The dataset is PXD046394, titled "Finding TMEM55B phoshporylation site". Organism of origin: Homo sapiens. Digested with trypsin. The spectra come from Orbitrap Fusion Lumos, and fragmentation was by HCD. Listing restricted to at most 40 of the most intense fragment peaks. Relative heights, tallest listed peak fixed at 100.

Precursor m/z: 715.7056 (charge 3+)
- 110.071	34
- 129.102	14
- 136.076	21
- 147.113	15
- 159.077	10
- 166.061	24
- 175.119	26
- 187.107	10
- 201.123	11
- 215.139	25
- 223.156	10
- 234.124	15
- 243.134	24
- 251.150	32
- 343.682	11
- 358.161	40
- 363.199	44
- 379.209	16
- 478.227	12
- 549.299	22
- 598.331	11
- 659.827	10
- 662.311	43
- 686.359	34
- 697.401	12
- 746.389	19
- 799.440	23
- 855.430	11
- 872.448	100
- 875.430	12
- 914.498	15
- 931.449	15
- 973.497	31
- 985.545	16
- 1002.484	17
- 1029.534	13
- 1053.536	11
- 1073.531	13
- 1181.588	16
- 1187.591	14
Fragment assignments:
* 110.071 = H immonium
* 175.119 = y1
* 343.682 = y6++
* 549.299 = y5
* 598.331 = b6
* 686.359 = y6
* 697.401 = b7
* 799.440 = y7
* 985.545 = y9
* 1029.534 = b11
Candidates: {"RPGTSVVSSASMSVLHSSSLR": 0.90}
Modifications: none
Calculated monoisotopic mass: 2144.1008 Da
Intensity explained: 24%
Protein: Ankyrin repeat and IBR domain-containing protein 1 (ANKIB1, Q9P2G1)
Residues: 809-829
Neutral mass: 2144.095 Da
Likely interfering peptide: IEDVTPIPSDSTR, 2+, precursor 715.36. Ions: b2 243.134, b3 358.161, y3 363.199, y4 478.227, y6 662.311, y8 872.448, y9 973.497, y11 1187.591